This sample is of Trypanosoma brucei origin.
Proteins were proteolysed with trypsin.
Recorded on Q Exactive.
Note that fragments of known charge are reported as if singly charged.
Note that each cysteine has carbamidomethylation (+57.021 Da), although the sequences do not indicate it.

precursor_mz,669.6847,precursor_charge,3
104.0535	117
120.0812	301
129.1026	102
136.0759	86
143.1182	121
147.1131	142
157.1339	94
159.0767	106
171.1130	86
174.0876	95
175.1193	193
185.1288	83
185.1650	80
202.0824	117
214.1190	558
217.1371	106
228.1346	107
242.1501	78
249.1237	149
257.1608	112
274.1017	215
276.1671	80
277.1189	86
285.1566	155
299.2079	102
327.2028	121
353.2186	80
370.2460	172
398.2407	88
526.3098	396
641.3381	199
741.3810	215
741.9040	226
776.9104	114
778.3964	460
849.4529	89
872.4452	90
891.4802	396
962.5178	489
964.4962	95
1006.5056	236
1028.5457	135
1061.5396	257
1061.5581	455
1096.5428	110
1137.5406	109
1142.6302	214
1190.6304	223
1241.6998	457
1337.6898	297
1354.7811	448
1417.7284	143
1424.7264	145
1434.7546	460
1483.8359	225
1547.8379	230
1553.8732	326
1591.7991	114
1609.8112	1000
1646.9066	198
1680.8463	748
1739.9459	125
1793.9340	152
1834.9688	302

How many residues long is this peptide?
20 amino acid residues.

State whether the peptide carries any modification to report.
No, there is none to report.

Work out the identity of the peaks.
y1 175.1193
y2 276.1671
y4 526.3098
y5 641.3381
y6 778.3964
y7 891.4802
y8 962.5178
y10 1190.6304
y11 1337.6898
y12 1424.7264
y15 1609.8112
y16 1680.8463
y17 1793.9340
b3 214.1190
b4 327.2028
b5 398.2407
b16++ 741.3810
y15-H2O 1591.7991
a4 299.2079
a5 370.2460
internal-VA-CO 143.1182
internal-LA-CO 157.1339
internal-VA 171.1130
internal-LA 185.1288
internal-LAG 242.1501
internal-FE-CO 249.1237
internal-FE 277.1189
F immonium 120.0812

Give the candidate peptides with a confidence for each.
GGVLAGAGSFEVALHDHLTR
Reliability: almost certain, 99%

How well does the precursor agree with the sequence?
The error is -0.5 ppm relative to the theoretical m/z of 669.6851.